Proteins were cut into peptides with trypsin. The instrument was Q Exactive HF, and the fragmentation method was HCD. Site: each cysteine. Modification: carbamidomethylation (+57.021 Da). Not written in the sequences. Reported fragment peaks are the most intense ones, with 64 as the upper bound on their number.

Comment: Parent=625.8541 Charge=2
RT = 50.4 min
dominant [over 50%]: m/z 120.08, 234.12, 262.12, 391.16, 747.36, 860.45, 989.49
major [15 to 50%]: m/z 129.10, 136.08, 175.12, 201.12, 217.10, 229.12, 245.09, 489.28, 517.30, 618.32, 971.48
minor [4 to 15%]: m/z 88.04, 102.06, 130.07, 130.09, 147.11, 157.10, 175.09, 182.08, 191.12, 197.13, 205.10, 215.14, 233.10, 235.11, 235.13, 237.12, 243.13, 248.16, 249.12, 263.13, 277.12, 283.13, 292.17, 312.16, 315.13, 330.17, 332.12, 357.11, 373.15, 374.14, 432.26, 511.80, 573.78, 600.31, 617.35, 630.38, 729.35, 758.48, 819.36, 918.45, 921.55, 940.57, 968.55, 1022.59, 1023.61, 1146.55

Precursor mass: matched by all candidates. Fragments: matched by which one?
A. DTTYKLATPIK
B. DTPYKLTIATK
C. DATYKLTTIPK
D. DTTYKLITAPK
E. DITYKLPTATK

E. Ion matches (b and y): 1 for A, 2 for B, 1 for C, 1 for D and 10 for E.

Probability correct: 99%
Ion assignments: 201.12 (a2) | 129.10 (y1-H2O) | 517.30 (y5) | 136.08 (immonium Y) | 229.12 (b2) | 147.11 (y1) | 630.38 (y6) | 758.48 (y7) | 511.80 (y9²⁺) | 88.04 (a1) | 330.17 (b3) | 1022.59 (y9) | 312.16 (b3-H2O) | 921.55 (y8) | 130.09 (y1-NH3) | 248.16 (y2)
Probable co-eluting peptide: NFEIEEGGTVR (2+, m/z 625.81): 175.12 (y1) | 262.12 (b2) | 391.16 (b3) | 432.26 (y4) | 489.28 (y5) | 618.32 (y6) | 747.36 (y7) | 860.45 (y8) | 989.49 (y9)